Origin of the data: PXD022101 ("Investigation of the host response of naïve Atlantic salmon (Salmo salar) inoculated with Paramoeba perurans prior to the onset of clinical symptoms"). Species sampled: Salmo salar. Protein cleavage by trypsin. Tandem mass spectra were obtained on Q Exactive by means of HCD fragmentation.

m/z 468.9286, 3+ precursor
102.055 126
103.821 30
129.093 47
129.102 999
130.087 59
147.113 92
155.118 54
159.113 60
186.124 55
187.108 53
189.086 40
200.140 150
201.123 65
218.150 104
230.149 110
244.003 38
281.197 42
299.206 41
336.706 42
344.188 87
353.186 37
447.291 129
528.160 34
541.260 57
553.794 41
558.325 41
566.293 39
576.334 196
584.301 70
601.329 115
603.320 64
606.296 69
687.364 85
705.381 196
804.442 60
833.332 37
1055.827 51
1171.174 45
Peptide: AKVSTNVEETKAK (secure)
Mods: none
Calculated monoisotopic mass: 1403.7620 Da
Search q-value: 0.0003
Species: Salmo salar
Neutral mass: 1403.764 Da
Order taken from the database: A1-K2, S4-N6, T10-K11
Interpreted peaks:
102.055 126 imm(E)
103.821 30 unknown
129.093 47 unknown
129.102 999 y1-H2O+
130.087 59 y1-NH3+
147.113 92 y1+
155.118 54 unknown
159.113 60 internal VS-CO
186.124 55 unknown
187.108 53 internal VS
189.086 40 internal ST
200.140 150 b2+
201.123 65 y2-NH3+
218.150 104 y2+
230.149 110 internal TK
244.003 38 unknown
281.197 42 b3-H2O+
299.206 41 b3+
336.706 42 unknown
344.188 87 y6-H2O++
353.186 37 y6++
447.291 129 y4+
528.160 34 unknown
541.260 57 unknown
553.794 41 y10++
558.325 41 y5-H2O+
566.293 39 unknown
576.334 196 y5+
584.301 70 b6-NH3+
601.329 115 b6+
603.320 64 y11++
606.296 69 unknown
687.364 85 y6-H2O+
705.381 196 y6+
804.442 60 y7+
833.332 37 unknown
1055.827 51 unknown
1171.174 45 unknown